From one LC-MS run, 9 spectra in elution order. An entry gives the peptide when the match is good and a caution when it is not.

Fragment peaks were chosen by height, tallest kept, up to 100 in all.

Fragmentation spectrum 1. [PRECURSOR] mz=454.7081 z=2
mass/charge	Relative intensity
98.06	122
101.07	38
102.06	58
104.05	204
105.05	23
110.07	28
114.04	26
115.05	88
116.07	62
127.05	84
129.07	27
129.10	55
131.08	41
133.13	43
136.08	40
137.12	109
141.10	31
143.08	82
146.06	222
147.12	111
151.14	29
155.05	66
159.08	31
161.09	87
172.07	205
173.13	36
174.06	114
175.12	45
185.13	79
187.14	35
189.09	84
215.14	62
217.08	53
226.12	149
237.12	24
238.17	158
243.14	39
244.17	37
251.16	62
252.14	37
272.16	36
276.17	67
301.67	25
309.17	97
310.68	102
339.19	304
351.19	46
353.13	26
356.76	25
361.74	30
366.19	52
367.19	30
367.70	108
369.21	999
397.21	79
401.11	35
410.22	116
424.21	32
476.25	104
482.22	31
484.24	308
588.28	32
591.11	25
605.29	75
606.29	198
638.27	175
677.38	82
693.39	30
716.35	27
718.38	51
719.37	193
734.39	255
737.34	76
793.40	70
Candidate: GNVC[+125.0477]GDSK[+4.0251]
Confidence in the match: moderate, 80%
Lower-ranked matches: none of these (very low, 20%)
Peak assignments:
- 133.13: y1-H2O
- 151.14: y1
- 155.05: b2-NH3
- 172.07: b2
- 238.17: y2
- 410.22: y4
- 638.27: y5
- 737.34: y6

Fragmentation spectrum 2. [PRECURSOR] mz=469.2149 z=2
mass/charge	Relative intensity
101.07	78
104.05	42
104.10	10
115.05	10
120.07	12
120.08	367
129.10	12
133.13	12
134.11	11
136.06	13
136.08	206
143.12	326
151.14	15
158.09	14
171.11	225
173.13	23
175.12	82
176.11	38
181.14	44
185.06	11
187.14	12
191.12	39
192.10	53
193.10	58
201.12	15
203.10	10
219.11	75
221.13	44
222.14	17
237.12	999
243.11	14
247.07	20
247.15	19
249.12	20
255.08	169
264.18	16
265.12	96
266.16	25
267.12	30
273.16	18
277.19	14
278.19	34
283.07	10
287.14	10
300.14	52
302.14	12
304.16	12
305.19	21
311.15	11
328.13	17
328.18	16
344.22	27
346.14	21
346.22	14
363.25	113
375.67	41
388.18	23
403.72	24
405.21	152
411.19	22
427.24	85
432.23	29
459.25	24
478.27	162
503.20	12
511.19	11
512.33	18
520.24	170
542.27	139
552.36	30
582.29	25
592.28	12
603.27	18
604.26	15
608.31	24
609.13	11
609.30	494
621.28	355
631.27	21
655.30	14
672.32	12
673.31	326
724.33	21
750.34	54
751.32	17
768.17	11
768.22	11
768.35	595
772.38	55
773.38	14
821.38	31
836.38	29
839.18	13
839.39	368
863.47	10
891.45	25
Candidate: TYMDVM(ox)R(+6)
Confidence in the match: high, 90%
Chemical formula: C32[13C]6H62N10O13S2
Mass error: +1.3 ppm
Protein: Splicing factor 3B subunit 1 (SF3B1, O75533)
Stretches of unproven order: none
Peak assignments:
- 104.05: immonium M
- 136.08: immonium Y
- 181.14: y1
- 237.12: a2
- 264.18: y2-CH4SO
- 265.12: b2
- 311.15: y2-NH3
- 328.18: y2
- 346.14: int(MDV)
- 363.25: y3-CH4SO
- 427.24: y3
- 478.27: y4-CH4SO
- 511.19: b4
- 542.27: y4
- 655.30: y5-H2O
- 673.31: y5
- 836.38: y6

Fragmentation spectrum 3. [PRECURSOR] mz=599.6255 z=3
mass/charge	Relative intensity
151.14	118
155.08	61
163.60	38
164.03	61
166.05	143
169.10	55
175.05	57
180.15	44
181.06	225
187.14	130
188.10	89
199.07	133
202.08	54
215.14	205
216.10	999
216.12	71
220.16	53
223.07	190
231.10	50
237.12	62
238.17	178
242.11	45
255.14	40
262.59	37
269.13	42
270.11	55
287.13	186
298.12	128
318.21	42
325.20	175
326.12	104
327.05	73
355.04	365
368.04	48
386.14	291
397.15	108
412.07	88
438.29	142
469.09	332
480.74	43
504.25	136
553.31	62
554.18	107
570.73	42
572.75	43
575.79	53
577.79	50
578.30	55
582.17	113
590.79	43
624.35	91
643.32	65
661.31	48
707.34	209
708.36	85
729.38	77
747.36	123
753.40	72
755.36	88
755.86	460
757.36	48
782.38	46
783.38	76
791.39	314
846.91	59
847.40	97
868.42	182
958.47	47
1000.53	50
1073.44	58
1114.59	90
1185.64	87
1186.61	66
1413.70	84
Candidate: SQAPC[+125.0477]ANK[+4.0251]DEADLSSK[+4.0251]
Confidence in the match: high, 90%
Protein: Transmembrane protein 209 (TMEM209, Q96SK2)
Peak assignments:
- 151.14: y1
- 169.10: int(AP)
- 188.10: a2
- 199.07: b2-NH3
- 216.10: b2
- 220.16: y2-H2O
- 238.17: y2
- 269.13: b3-H2O
- 270.11: b3-NH3
- 287.13: b3
- 298.12: int(PC[+125.0477]-CO)
- 318.21: int(ANK[+4.0251])
- 325.20: y3
- 326.12: int(PC[+125.0477])
- 397.15: int(APC[+125.0477])
- 438.29: y4
- 504.25: y13^3
- 553.31: y5
- 624.35: y6
- 643.32: int(PC[+125.0477]ANK[+4.0251])
- 707.34: y12^2
- 747.36: y13-NH3^2
- 753.40: y7
- 755.86: y13^2
- 782.38: y14-H2O^2
- 791.39: y14^2
- 846.91: y15-NH3^2
- 868.42: y8
- 1000.53: y9
- 1114.59: y10
- 1185.64: y11
- 1413.70: y12

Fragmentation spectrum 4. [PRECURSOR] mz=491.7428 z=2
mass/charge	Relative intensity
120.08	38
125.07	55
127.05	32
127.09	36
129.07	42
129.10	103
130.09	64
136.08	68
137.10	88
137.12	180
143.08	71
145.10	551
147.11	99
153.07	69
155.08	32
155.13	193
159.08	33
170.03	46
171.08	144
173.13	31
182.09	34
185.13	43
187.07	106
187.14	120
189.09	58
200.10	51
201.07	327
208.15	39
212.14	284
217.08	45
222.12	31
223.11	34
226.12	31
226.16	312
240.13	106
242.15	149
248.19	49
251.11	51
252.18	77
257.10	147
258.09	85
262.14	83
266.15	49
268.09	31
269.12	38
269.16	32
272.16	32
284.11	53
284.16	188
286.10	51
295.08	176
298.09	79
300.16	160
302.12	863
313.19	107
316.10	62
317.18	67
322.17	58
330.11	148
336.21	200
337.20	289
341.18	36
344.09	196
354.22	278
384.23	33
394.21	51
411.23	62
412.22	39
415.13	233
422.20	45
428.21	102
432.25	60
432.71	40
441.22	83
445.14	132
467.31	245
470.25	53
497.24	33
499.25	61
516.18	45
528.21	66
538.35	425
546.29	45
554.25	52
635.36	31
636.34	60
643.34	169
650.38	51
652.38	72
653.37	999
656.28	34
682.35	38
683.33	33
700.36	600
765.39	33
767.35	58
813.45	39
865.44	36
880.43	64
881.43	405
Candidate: TC[+125.0477]DALQAK[+8.0142]
Confidence in the match: high, 90%
Protein: NAD(P) transhydrogenase, mitochondrial (NNT, Q13423)
Peak assignments:
- 137.12: y1-H2O
- 155.13: y1
- 208.15: y2-H2O
- 226.16: y2
- 300.16: int(DAL)
- 302.12: a2
- 313.19: int(ALQ)
- 330.11: b2
- 336.21: y3-H2O
- 337.20: y3-NH3
- 354.22: y3
- 384.23: int(ALQA)
- 415.13: int(C[+125.0477]DA)
- 428.21: int(DALQ)
- 432.71: y7-NH3^2
- 441.22: y7^2
- 445.14: b3
- 467.31: y4
- 516.18: b4
- 538.35: y5
- 635.36: y6-H2O
- 636.34: y6-NH3
- 653.37: y6
- 881.43: y7

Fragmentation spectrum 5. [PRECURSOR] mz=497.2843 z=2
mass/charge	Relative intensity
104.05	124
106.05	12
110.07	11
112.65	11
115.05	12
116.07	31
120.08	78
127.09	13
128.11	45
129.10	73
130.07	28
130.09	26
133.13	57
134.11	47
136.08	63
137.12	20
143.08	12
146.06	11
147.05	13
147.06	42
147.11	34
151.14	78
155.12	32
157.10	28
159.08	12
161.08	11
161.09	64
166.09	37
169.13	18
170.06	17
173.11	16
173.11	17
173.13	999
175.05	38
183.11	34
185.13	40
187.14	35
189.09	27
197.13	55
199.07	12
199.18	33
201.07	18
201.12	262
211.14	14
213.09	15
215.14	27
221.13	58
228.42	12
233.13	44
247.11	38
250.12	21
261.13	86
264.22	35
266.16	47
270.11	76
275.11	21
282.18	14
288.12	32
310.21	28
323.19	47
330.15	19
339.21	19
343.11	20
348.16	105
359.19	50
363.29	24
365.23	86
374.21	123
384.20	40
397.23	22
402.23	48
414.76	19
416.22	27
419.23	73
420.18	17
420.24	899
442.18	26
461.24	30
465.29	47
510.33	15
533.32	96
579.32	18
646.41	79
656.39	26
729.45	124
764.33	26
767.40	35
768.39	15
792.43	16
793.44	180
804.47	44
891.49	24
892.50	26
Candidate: TVM(ox)LIPGDK(+4)
Confidence in the match: very high, 99%
Chemical formula: C43H72[2H]4N10O14S
Mass error: +2.6 ppm
Protein: BRCA2 and CDKN1A-interacting protein (BCCIP, Q9P287)
Stretches of unproven order: T1-V2
Peak assignments:
- 104.05: immonium M
- 133.13: y1-H2O
- 134.11: y1-NH3
- 151.14: y1
- 173.13: a2
- 183.11: b2-H2O
- 201.12: b2
- 211.14: int(IP)
- 233.13: int(M(ox)L-CO)
- 247.11: int(VM(ox))
- 261.13: int(M(ox)L)
- 266.16: y2
- 270.11: int(PGD)
- 323.19: y3
- 330.15: b3-H2O
- 348.16: b3
- 365.23: y7-CH4SO^2
- 374.21: int(M(ox)LI)
- 397.23: y7^2
- 402.23: y4-H2O
- 420.24: y4
- 461.24: b4
- 465.29: precursor-CH4SO^2
- 510.33: b5-CH4SO
- 533.32: y5
- 646.41: y6
- 729.45: y7-CH4SO
- 793.44: y7

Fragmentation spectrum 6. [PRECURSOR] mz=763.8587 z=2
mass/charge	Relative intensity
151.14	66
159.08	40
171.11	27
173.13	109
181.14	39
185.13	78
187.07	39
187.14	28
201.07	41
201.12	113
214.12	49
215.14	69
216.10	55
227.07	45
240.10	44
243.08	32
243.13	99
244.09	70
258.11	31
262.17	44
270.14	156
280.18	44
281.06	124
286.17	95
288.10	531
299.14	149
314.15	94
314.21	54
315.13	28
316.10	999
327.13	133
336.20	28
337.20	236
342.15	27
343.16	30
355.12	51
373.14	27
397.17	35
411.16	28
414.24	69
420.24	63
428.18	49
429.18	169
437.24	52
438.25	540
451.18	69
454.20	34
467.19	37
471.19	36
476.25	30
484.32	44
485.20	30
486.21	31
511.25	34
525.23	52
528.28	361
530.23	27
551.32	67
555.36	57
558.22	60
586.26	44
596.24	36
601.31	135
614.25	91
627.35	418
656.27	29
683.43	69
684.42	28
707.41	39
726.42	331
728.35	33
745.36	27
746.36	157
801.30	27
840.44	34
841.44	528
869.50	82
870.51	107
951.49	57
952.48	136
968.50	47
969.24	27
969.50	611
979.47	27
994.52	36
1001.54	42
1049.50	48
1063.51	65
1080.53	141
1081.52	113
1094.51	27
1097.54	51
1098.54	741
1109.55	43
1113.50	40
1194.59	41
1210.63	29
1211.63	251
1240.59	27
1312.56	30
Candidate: SC[+125.0477]IEQDVVNQTR[+10.0083]
Confidence in the match: high, 90%
Protein: Gametocyte-specific factor 1 (GTSF1, Q8WW33)
Peak assignments:
- 185.13: y1
- 214.12: int(VN)
- 215.14: int(IE-CO)
- 216.10: int(QD-CO)
- 240.10: int(EQ-H2O)
- 243.13: int(IE)
- 244.09: int(QD)
- 258.11: int(EQ)
- 286.17: y2
- 288.10: a2
- 314.15: int(C[+125.0477]I-CO)
- 316.10: b2
- 342.15: int(C[+125.0477]I)
- 343.16: int(QDV)
- 355.12: int(EQD-H2O)
- 373.14: int(EQD)
- 414.24: y3
- 429.18: b3
- 471.19: int(C[+125.0477]IE)
- 476.25: y8-H2O^2
- 511.25: y4-NH3
- 528.28: y4
- 530.23: a4
- 558.22: b4
- 627.35: y5
- 726.42: y6
- 841.44: y7
- 951.49: y8-H2O
- 952.48: y8-NH3
- 969.50: y8
- 1080.53: y9-H2O
- 1081.52: y9-NH3
- 1098.54: y9
- 1211.63: y10

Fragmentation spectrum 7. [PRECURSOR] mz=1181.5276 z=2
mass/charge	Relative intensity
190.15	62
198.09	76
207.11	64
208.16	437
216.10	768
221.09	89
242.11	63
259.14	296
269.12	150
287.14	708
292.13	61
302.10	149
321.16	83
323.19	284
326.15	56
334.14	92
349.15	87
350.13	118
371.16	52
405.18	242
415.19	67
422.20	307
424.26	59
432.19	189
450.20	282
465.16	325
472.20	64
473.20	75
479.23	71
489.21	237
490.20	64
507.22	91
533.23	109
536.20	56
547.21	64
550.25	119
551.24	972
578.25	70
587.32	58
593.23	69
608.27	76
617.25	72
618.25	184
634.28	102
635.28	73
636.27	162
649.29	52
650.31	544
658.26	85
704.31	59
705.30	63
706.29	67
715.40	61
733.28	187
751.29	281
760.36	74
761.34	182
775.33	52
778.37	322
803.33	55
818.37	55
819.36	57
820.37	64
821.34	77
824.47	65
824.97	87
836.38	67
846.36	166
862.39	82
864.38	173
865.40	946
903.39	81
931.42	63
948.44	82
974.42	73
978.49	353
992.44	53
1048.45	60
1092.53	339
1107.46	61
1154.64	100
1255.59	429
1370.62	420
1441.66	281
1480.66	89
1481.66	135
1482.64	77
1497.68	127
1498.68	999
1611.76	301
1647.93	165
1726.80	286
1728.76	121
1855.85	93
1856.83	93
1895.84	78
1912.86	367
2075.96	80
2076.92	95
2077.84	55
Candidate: TGGAYGEDLGADYNLSQVC[+125.0477]DGK[+4.0251]
Confidence in the match: high, 90%
Protein: Fatty acid synthase (FASN, P49327)
Peak assignments:
- 190.15: y2-H2O
- 198.09: b3-H2O
- 208.16: y2
- 216.10: b3
- 221.09: int(YG)
- 259.14: a4
- 269.12: b4-H2O
- 287.14: b4
- 292.13: int(GAY)
- 302.10: int(GED)
- 323.19: y3
- 349.15: int(GGAY)
- 350.13: int(YGE)
- 415.19: int(GEDL)
- 422.20: a5
- 432.19: b5-H2O
- 450.20: b5
- 465.16: int(YGED)
- 479.23: a6
- 489.21: b6-H2O
- 507.22: b6
- 533.23: y4-H2O
- 551.24: y4
- 608.27: a7
- 618.25: b7-H2O
- 636.27: b7
- 650.31: y5
- 733.28: b8-H2O
- 751.29: b8
- 760.36: y6-H2O
- 761.34: y6-NH3
- 778.37: y6
- 836.38: a9
- 846.36: b9-H2O
- 864.38: b9
- 865.40: y7
- 903.39: b10-H2O
- 974.42: b11-H2O
- 978.49: y8
- 992.44: b11
- 1092.53: y9
- 1107.46: b12
- 1255.59: y10
- 1370.62: y11
- 1441.66: y12
- 1480.66: y13-H2O
- 1481.66: y13-NH3
- 1498.68: y13
- 1611.76: y14
- 1726.80: y15
- 1895.84: y17-NH3
- 1912.86: y17

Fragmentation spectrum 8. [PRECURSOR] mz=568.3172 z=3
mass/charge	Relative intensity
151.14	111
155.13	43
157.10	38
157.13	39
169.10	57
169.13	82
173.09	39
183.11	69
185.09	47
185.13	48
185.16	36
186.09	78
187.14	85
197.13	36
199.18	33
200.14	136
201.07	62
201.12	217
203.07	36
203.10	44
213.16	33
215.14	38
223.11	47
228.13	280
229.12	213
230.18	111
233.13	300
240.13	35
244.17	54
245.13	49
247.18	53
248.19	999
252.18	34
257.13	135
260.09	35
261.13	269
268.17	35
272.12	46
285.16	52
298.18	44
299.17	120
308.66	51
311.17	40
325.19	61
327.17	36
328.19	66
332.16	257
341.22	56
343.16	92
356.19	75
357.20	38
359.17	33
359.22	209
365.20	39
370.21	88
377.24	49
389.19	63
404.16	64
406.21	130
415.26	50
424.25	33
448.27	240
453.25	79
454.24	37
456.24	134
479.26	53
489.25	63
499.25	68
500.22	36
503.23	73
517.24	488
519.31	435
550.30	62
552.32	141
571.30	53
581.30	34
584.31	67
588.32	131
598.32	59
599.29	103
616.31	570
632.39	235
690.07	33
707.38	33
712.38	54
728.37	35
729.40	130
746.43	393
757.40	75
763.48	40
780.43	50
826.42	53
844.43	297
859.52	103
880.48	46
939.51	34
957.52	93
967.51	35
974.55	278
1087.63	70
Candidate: M(ox)IAGQVLDINLAAEPK(+4)
Confidence in the match: very high, 99%
Chemical formula: C74H123[2H]4N19O24S
Mass error: +1.4 ppm
Protein: Heterogeneous nuclear ribonucleoproteins C1/C2 (HNRNPC, P07910)
Stretches of unproven order: M1-I2
Peak assignments:
- 151.14: y1
- 157.13: int(IA-CO)
- 185.13: int(IA)
- 185.16: int(VL-CO)
- 186.09: int(GQ)
- 197.13: b2-CH4SO
- 200.14: int(QV-CO)
- 201.12: int(LD-CO)
- 213.16: int(VL)
- 228.13: int(QV)
- 229.12: int(LD)
- 230.18: y2-H2O
- 233.13: a2
- 248.19: y2
- 257.13: int(AGQ)
- 261.13: b2
- 268.17: b3-CH4SO
- 272.12: int(AAE)
- 285.16: int(GQV)
- 299.17: int(NLA)
- 325.19: b4-CH4SO
- 332.16: b3
- 341.22: int(QVL)
- 343.16: int(DIN)
- 356.19: int(AGQV)
- 359.22: y3-H2O
- 365.20: y7-NH3^2
- 370.21: int(IAGQ)
- 377.24: y3
- 389.19: b4
- 448.27: y4
- 453.25: b5-CH4SO
- 456.24: int(QVLD)
- 479.26: y9-NH3^2
- 489.25: a5
- 500.22: b5-NH3
- 517.24: b5
- 519.31: y5
- 552.32: b6-CH4SO
- 588.32: a6
- 599.29: b6-NH3
- 616.31: b6
- 632.39: y6
- 712.38: b7-NH3
- 729.40: b7
- 746.43: y7
- 780.43: b8-CH4SO
- 826.42: b8-H2O
- 844.43: b8
- 859.52: y8
- 974.55: y9
- 1087.63: y10

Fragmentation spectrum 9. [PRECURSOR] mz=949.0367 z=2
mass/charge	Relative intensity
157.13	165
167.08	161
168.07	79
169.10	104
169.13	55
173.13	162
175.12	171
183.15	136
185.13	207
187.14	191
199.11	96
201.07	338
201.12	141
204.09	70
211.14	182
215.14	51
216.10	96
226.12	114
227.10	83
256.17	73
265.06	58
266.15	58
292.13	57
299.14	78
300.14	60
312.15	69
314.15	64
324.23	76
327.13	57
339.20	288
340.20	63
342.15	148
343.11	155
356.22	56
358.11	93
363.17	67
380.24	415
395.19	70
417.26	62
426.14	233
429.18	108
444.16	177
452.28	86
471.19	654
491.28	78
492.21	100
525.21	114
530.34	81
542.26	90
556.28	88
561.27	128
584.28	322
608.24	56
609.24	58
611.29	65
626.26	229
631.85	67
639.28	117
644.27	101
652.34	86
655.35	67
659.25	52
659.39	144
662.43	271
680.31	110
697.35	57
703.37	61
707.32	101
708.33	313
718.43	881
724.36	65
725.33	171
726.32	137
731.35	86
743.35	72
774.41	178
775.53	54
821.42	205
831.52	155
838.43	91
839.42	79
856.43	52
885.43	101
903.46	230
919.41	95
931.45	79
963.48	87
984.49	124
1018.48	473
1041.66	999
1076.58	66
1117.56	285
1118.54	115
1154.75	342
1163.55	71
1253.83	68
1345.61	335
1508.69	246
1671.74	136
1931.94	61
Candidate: SLC[+125.0477]NTVIPIIPLQPQK[+8.0142]
Confidence in the match: high, 90%
Protein: E3 ubiquitin-protein ligase UBR1 (UBR1, Q8IWV7)
Peak assignments:
- 173.13: a2
- 201.12: b2
- 324.23: int(IPI)
- 339.20: int(PLQ)
- 380.24: y3
- 426.14: int(C[+125.0477]NT-H2O)
- 429.18: b3
- 444.16: int(C[+125.0477]NT)
- 491.28: y4-NH3
- 525.21: b4-H2O
- 626.26: b5-H2O
- 644.27: b5
- 718.43: y6
- 725.33: b6-H2O
- 726.32: b6-NH3
- 743.35: b6
- 831.52: y7
- 838.43: b7-H2O
- 856.43: b7
- 1041.66: y9
- 1154.75: y10
- 1253.83: y11

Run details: Origin (species): Homo sapiens. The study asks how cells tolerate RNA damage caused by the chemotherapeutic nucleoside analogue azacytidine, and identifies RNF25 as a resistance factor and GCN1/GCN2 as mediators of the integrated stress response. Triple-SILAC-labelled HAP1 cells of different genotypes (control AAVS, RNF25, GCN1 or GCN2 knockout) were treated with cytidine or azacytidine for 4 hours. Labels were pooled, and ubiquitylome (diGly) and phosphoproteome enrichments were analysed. Recorded for this sample: strain: HAP1; material: cells; dose: 5 µM; time: 4 hours; extract: diGly (ubiquitin remnant) peptide enrichment. Digested with trypsin. The measurements used Q Exactive Plus as the mass spectrometer and HCD for fragmentation.